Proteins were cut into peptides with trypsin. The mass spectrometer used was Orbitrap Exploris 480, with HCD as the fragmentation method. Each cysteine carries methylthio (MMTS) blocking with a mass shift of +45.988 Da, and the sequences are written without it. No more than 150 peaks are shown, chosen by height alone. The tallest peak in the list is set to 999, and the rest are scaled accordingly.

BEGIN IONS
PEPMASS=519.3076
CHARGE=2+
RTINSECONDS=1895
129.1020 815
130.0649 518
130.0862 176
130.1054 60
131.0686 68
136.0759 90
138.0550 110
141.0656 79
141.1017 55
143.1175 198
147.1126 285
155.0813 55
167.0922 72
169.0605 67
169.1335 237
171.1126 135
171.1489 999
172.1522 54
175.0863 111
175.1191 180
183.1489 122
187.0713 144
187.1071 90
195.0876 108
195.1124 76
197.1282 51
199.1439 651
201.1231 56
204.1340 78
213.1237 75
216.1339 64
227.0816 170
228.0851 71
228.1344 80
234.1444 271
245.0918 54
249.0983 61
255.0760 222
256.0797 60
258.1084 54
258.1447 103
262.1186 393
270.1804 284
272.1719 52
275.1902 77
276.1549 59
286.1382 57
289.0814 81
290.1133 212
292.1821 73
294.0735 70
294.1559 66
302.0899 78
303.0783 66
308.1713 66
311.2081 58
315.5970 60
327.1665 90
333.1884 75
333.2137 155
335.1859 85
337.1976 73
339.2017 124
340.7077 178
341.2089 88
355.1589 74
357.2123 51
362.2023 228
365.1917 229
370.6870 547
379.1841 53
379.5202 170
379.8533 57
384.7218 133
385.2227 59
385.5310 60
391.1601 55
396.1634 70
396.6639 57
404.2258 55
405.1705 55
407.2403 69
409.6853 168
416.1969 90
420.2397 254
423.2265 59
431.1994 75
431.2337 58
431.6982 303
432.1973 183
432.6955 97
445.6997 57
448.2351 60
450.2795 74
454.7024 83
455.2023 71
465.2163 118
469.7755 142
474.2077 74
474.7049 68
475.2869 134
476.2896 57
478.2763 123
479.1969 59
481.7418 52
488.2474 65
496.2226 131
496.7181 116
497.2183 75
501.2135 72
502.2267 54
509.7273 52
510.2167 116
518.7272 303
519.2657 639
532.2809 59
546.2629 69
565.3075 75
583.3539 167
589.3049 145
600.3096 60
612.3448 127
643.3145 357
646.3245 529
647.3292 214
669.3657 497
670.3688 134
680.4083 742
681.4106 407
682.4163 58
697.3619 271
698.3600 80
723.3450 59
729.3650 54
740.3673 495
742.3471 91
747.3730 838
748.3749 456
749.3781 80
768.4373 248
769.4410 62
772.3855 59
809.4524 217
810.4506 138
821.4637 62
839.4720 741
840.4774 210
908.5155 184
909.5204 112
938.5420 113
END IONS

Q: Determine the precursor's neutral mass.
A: A neutral mass of 1036.601 Da follows from (m/z − 1.00728) × 2.

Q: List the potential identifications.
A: VVAVGHISAGK
ID confidence: confident

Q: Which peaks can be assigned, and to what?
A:
- y1-H2O, 129.1020
- y1-NH3, 130.0862
- y1-H2O M+1, 130.1054
- y1, 147.1126
- a2, 171.1489
- a2 M+1, 172.1522
- y2-NH3, 187.1071
- b2, 199.1439
- y2, 204.1340
- int. AVG, 228.1344
- y3-NH3, 258.1447
- b3, 270.1804
- int. VGH, 294.1559
- int. GHI, 308.1713
- y7 2+, 335.1859
- y4, 362.2023
- int. AVGH, 365.1917
- y8 2+, 384.7218
- y8 2+ M+1, 385.2227
- int. VGHI, 407.2403
- y9 2+, 420.2397
- y10 2+, 469.7755
- y5, 475.2869
- y5 M+1, 476.2896
- y6, 612.3448
- y7, 669.3657
- y7 M+1, 670.3688
- y8, 768.4373
- y8 M+1, 769.4410
- y9-H2O, 821.4637
- y9, 839.4720
- y9 M+1, 840.4774
- y10, 938.5420

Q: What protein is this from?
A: dynamin GTPase (AXG93_1838s1110, A0A176WGT2), residues 38 to 48.

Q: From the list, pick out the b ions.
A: b2 and b3.

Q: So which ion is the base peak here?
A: That's a2 at m/z 171.1489, in other words the first 2 residues (VV), charge 1+, minus CO.

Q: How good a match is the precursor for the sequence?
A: Computed m/z 519.3087, giving -2.2 ppm error.